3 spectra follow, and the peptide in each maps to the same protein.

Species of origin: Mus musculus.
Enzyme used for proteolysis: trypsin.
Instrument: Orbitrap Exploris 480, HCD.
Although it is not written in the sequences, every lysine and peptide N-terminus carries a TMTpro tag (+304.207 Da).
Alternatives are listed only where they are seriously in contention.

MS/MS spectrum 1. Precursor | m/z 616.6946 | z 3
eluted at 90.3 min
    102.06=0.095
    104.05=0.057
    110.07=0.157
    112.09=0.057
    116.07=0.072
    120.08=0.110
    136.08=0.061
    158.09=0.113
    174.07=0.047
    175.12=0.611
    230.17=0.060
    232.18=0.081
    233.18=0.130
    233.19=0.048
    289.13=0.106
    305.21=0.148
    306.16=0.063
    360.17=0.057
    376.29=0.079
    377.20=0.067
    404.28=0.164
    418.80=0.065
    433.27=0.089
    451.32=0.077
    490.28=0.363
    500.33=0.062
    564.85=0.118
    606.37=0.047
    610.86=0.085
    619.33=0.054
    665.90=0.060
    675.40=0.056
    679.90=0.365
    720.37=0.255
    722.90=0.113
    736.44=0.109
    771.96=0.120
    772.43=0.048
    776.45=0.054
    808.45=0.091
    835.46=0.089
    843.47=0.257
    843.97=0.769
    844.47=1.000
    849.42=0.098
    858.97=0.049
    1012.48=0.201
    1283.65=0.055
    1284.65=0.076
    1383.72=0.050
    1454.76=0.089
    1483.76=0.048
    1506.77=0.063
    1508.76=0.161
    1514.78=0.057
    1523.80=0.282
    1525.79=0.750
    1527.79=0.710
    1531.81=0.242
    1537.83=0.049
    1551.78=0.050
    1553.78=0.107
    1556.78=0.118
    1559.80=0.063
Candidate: VKYETELAMR (high)
Fragment annotation:
* 102.06 = imm. E
* 104.05 = imm. M
* 112.09 = imm. R-NH3
* 136.08 = imm. Y
* 158.09 = y1-NH3
* 175.12 = y1
* 289.13 = y2-NH3
* 305.21 = cleaved tag
* 306.16 = y2
* 360.17 = y3-NH3
* 376.29 = a1
* 377.20 = y3
* 404.28 = b1
* 418.80 = b2 2+
* 490.28 = y4
* 500.33 = b3 2+
* 564.85 = b4 2+
* 606.37 = b5-H2O 2+
* 619.33 = y5
* 679.90 = b6 2+
* 720.37 = y6
* 722.90 = y9 2+
* 736.44 = b7 2+
* 771.96 = b8 2+
* 849.42 = y7
* 1012.48 = y8

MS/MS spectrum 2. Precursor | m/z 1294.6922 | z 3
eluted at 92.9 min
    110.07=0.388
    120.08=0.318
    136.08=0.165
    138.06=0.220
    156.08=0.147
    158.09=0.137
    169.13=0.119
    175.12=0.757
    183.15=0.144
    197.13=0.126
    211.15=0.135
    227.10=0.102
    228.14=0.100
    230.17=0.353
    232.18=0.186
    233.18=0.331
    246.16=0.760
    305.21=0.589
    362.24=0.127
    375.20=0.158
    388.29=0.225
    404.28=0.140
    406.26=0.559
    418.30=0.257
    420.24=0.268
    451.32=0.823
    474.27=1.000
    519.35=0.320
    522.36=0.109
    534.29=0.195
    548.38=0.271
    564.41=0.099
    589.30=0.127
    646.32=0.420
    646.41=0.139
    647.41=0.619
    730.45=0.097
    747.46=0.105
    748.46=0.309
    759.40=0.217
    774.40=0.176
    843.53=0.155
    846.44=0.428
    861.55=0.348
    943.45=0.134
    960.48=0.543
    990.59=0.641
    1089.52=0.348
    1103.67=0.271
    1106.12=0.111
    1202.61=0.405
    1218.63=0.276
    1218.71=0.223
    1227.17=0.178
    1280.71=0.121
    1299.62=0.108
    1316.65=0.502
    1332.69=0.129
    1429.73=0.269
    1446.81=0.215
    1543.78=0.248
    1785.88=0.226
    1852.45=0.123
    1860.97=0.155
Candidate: TLQTLEIDLDSMKNQNINLENSLGDVEAR (high)
Fragment annotation:
* 158.09 = y1-NH3
* 175.12 = y1
* 228.14 = int NI
* 246.16 = y2
* 305.21 = cleaved tag
* 375.20 = y3
* 406.26 = b1
* 474.27 = y4
* 519.35 = b2
* 589.30 = y5
* 646.32 = y6
* 647.41 = b3
* 730.45 = b4-H2O
* 748.46 = b4
* 759.40 = y7
* 843.53 = b5-H2O
* 846.44 = y8
* 861.55 = b5
* 943.45 = y9-NH3
* 960.48 = y9
* 990.59 = b6
* 1089.52 = y10
* 1103.67 = b7
* 1106.12 = b14 2+
* 1202.61 = y11
* 1218.63 = y19 2+
* 1227.17 = b16 2+
* 1299.62 = y12-NH3
* 1316.65 = y12
* 1332.69 = y21 2+
* 1429.73 = y13
* 1446.81 = b10
* 1543.78 = y14
* 1785.88 = y16

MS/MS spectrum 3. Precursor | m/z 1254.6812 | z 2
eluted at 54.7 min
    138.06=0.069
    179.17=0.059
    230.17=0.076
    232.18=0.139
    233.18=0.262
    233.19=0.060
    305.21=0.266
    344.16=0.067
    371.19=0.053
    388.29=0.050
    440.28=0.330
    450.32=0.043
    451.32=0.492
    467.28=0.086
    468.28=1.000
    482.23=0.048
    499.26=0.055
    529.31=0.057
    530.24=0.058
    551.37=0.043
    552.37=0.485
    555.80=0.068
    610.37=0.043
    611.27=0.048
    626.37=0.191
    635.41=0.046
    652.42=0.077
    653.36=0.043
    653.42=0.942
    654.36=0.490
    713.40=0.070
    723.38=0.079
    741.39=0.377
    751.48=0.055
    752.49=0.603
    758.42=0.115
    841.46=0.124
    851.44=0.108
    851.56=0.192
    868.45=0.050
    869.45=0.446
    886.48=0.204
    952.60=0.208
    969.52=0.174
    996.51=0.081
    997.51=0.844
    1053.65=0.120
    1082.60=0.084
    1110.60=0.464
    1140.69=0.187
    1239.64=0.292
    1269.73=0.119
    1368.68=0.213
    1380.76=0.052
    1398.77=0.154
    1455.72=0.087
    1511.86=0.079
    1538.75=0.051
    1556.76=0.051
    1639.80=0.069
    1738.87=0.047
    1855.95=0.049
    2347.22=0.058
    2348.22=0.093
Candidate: YWSQQIEESTTVVTTK (high)
Fragment annotation:
* 305.21 = cleaved tag
* 344.16 = int SQQ
* 371.19 = int QIE
* 440.28 = a1
* 451.32 = y1
* 468.28 = b1
* 530.24 = int WSQQ
* 552.37 = y2
* 626.37 = a2
* 635.41 = y3-H2O
* 653.42 = y3
* 654.36 = b2
* 713.40 = a3
* 723.38 = b3-H2O
* 741.39 = b3
* 752.49 = y4
* 841.46 = a4
* 851.44 = b4-H2O
* 851.56 = y5
* 869.45 = b4
* 952.60 = y6
* 969.52 = a5
* 997.51 = b5
* 1053.65 = y7
* 1082.60 = a6
* 1110.60 = b6
* 1140.69 = y8
* 1239.64 = b7
* 1269.73 = y9
* 1368.68 = b8
* 1380.76 = y10-H2O
* 1398.77 = y10
* 1455.72 = b9
* 1511.86 = y11
* 1538.75 = b10-H2O
* 1556.76 = b10
* 1639.80 = b11-H2O
* 1738.87 = b12-H2O
* 1855.95 = b13

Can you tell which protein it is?
Keratin, type I cytoskeletal 18 (Krt18, P05784).

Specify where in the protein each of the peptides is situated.
VKYETELAMR (159-168), YWSQQIEESTTVVTTK (263-278), TLQTLEIDLDSMKNQNINLENSLGDVEAR (295-323).

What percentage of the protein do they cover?
The peptides cover 55 of the 423 residues, i.e. 13%.